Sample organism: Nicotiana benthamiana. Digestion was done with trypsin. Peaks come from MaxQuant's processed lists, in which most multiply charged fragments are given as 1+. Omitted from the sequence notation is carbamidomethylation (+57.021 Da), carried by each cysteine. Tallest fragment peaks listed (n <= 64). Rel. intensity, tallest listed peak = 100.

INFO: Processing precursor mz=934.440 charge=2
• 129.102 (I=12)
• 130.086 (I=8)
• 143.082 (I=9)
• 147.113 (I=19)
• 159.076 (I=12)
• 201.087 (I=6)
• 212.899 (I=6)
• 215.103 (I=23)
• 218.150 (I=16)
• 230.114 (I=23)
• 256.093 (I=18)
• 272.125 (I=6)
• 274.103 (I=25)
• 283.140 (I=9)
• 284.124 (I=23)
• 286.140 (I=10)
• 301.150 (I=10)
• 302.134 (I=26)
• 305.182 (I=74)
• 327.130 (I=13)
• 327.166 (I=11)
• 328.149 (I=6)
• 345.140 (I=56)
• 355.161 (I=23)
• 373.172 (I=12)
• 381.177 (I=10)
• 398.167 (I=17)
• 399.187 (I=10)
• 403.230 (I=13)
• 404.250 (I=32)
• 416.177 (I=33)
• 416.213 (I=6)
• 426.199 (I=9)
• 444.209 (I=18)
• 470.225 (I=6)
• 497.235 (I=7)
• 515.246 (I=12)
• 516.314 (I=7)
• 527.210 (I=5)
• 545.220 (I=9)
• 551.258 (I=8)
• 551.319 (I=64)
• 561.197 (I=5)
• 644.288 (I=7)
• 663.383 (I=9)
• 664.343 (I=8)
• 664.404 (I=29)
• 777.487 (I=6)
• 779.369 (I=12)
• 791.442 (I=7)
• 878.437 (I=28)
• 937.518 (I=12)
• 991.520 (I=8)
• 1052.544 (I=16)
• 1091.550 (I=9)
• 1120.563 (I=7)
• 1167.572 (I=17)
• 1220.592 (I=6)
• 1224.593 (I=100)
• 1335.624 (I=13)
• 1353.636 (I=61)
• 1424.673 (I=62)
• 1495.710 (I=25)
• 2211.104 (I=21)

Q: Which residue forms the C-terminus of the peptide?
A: K, that is, lysine.

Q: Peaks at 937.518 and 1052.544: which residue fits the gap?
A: Gap of 115.026 observed, consistent with residue mass 115.027 for aspartate (D).

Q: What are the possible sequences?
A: {"VDSAAAEGDDCIIFVSAK": "very high"}

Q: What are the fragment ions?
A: 1224.593 (y11), 305.182 (y3), 551.319 (y5), 1424.673 (y13), 1353.636 (y12), 345.140 (internal DSAA), 404.250 (y4), 664.404 (y6), 302.134 (b3), 1495.710 (y14), 274.103 (internal DSA), 230.114 (internal SAA), 215.103 (b2), 355.161 (b4-18), 284.124 (b3-18), 147.113 (y1), 256.093 (internal DSA-18), 444.209 (b5), 1167.572 (y10), 1052.544 (y9), 218.150 (y2), 1335.624 (y12-18), 937.518 (y8), 515.246 (b6), 159.076 (internal SA), 129.102 (y1-18), 373.172 (b4), 301.150 (internal SAAA), 426.199 (b5-18), 143.082 (internal AA), 130.086 (y1-17), 644.288 (b7), 497.235 (b6-18), 201.087 (internal AE), 416.213 (a5), 777.487 (y7), 272.125 (internal AAE)

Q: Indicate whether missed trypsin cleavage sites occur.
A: It has none.

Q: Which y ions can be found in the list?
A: y1, y2, y3, y4, y5, y6, y7, y8, y9, y10, y11, y12, y13 and y14.

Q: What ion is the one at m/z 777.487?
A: m/z 777.487 represents y7, namely the last 7 residues (IIFVSAK), charge 1+.

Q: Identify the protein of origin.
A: KH domain-containing protein At4g18375 (LOC104213134, A0A1U7VG98, Nicotiana sylvestris), residues 307 to 324 (shared; other genes: 1).